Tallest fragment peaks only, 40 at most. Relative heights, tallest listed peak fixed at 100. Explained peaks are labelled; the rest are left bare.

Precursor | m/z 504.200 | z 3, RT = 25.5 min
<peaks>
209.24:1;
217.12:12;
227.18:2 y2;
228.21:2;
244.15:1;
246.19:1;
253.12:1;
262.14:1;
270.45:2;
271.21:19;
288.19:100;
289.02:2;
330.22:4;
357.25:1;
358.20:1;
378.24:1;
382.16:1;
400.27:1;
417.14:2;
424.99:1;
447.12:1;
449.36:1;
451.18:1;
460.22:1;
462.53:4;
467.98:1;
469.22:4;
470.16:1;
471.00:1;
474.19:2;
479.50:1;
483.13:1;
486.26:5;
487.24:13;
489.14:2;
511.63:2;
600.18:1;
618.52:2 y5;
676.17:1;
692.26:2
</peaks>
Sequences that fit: {"M(+15.99)DGHDIAHEMMAH": 0.90}
Modified residues: oxidation on M1 | Share of listed intensity explained: 2% | Bonds covered: 2 of 12 | Source protein: Probable metal-binding protein YrpE (yrpE, O05410) | Position in protein: 239-251 | Precursor neutral mass: 1509.578 Da

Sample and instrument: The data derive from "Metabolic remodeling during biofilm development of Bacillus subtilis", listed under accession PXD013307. The sample originates from Bacillus subtilis subsp. subtilis NCIB 3610 = ATCC 6051 = DSM 10. Recorded for this sample: strain: NCIB 3610; material: pellicle biofilm cells; time: 32 h. Proteolysis: trypsin. The peptide ions were fragmented by HCD. Fragment masses are of low resolution, good to about 0.5 m/z.